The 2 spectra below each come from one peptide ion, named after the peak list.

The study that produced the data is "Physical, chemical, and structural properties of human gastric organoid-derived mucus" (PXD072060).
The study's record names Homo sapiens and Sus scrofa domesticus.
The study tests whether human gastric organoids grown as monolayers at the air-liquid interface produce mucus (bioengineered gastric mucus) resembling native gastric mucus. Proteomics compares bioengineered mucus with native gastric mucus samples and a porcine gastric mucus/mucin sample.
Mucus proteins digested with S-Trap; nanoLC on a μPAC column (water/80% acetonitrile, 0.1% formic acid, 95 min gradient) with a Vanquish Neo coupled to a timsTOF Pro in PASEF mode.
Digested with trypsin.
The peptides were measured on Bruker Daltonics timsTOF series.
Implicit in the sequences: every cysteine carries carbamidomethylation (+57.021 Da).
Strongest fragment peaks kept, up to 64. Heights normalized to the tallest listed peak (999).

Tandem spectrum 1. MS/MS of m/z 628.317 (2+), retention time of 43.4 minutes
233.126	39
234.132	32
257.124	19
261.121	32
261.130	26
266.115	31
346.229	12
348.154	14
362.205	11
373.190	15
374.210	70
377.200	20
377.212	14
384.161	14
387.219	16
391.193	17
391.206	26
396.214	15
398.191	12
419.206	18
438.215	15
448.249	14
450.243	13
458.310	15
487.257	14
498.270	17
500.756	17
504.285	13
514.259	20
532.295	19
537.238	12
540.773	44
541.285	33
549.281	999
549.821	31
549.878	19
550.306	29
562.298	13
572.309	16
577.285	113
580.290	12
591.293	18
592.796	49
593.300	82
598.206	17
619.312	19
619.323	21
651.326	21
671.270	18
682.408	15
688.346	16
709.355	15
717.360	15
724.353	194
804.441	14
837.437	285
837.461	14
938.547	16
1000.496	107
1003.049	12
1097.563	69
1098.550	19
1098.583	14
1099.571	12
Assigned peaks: y3+ +TEK = 377.200, y4+ +A = 448.249, y5+ +E = 577.285, y6+ +F = 724.353, y7+ +L = 837.437, y8+ +Y = 1000.496, y8++ = 500.756, y9+ +P = 1097.563, y9++ = 549.281, y10++ +S = 592.796, y9-NH3++ = 540.773, precursor-H2O++ = 619.312, SPY internal = 348.154, PYL internal = 374.210
Matches:
1. ASPYLFEATEK	firm, 99%
Modifications: none; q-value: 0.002; Precursor neutral mass: 1254.619 Da

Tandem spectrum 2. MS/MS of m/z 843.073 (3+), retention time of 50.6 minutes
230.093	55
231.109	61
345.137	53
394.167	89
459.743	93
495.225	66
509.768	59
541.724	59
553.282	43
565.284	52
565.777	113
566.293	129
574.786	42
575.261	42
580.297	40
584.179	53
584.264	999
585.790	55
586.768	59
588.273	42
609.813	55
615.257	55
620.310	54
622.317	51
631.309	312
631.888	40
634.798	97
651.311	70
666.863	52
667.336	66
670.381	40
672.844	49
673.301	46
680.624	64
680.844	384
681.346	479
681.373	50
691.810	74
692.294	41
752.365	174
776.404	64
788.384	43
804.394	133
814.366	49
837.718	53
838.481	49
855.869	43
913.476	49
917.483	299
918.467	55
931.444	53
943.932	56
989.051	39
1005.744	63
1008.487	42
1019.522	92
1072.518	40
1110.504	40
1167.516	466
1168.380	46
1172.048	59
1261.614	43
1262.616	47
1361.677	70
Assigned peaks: y4+ = 495.225, y6+ +GV = 651.311, y7+ +T = 752.365, y11+ = 1167.516, y11++ = 584.264, y22++ = 1172.048, b8+ = 804.394, b9+ +I = 917.483, b12+ +TEN = 1261.614, y11-H2O++ = 575.261, b7-H2O+ = 673.301, a8+ = 776.404, b12+ iso1 = 1262.616
Matches:
1. SPQGSFSIITENVPCGTTGVTCSK	good, 90%
Modifications: only the fixed ones; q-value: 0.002; Precursor neutral mass: 2526.197 Da